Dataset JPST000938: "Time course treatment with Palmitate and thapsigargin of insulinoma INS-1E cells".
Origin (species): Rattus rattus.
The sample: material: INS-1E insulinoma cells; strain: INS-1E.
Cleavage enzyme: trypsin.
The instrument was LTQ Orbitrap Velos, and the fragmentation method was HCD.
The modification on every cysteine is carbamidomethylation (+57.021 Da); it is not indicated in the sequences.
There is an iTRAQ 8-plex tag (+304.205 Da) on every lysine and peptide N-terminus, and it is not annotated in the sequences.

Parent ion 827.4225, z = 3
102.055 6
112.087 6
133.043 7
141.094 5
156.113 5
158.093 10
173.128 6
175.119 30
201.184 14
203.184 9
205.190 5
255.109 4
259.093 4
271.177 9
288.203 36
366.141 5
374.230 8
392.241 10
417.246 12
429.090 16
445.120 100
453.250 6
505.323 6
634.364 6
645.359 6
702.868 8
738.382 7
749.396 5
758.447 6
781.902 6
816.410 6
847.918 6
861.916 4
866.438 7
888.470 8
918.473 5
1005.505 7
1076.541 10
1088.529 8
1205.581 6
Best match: SIEDRIQEEASCLVEELR
P(correct): 99%
Alternative assignments: none
Modifications: only the fixed ones
Formula: C96[13C]7H174N29[15N]O38S
Precursor error: -3.0 ppm
Backbone bonds with an ion: 14 of 17
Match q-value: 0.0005
Measured neutral mass: 2479.246 Da
Order taken from the database: I6-E8, V14-E15
Peak labels: [(102.055, "Imm-E"), (112.087, "Imm-R-NH3"), (133.043, "Imm-C(cam)"), (158.093, "y1-NH3+"), (175.119, "y1+"), (259.093, "internal-EE"), (271.177, "y2-NH3+"), (288.203, "y2+"), (392.241, "b1+"), (417.246, "y3+"), (453.250, "b5++"), (505.323, "b2+"), (634.364, "b3+"), (645.359, "y5+"), (702.868, "b9++"), (738.382, "b10++"), (749.396, "b4+"), (758.447, "y6+"), (781.902, "b11++"), (861.916, "b12++"), (866.438, "y14++"), (888.470, "b5-NH3+"), (918.473, "y7+"), (1005.505, "y8+"), (1076.541, "y9+"), (1088.529, "b16-NH3++"), (1205.581, "y10+")]